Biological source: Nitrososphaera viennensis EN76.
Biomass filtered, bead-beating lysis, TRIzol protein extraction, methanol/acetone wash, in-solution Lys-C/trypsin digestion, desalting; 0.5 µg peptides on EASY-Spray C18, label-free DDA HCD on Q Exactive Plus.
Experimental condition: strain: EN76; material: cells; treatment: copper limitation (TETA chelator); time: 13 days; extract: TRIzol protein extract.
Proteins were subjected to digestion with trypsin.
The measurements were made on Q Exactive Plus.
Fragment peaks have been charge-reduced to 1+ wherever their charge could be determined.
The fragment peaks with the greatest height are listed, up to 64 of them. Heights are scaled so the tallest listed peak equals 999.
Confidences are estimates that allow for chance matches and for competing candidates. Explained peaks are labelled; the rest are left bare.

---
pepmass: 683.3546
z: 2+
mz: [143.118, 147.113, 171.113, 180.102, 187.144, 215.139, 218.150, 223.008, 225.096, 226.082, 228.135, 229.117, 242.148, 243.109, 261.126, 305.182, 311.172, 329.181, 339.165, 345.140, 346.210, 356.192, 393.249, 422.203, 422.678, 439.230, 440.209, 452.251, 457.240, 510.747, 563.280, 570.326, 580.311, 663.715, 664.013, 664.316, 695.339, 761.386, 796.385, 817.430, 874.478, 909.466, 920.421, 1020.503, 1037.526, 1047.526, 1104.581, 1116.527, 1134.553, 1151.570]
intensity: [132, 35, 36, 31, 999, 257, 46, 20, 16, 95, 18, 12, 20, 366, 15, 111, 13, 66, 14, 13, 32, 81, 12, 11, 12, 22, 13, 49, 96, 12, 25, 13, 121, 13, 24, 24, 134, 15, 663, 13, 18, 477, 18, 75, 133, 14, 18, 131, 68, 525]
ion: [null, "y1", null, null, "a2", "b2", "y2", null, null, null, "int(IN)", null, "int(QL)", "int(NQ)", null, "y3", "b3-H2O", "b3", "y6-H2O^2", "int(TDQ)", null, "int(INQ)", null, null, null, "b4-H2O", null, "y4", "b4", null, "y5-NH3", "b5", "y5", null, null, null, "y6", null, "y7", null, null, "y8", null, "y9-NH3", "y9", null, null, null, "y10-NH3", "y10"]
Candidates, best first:
1. TINQLTDQFSAK - almost certain
Elemental formula: C59H96N16O21
Calculated mass: 1364.6936 Da
Precursor error: +0.8 ppm
Matched intensity: 86%
Cleavages seen: 10 of 11
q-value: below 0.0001
From protein: DUF59 domain-containing protein (NVIE_027360, A0A060HNH4)
Protein positions: 162-173
Protein's organism: Nitrososphaera viennensis
Measured neutral mass: 1364.695 Da
Order not shown by the fragments: T1-I2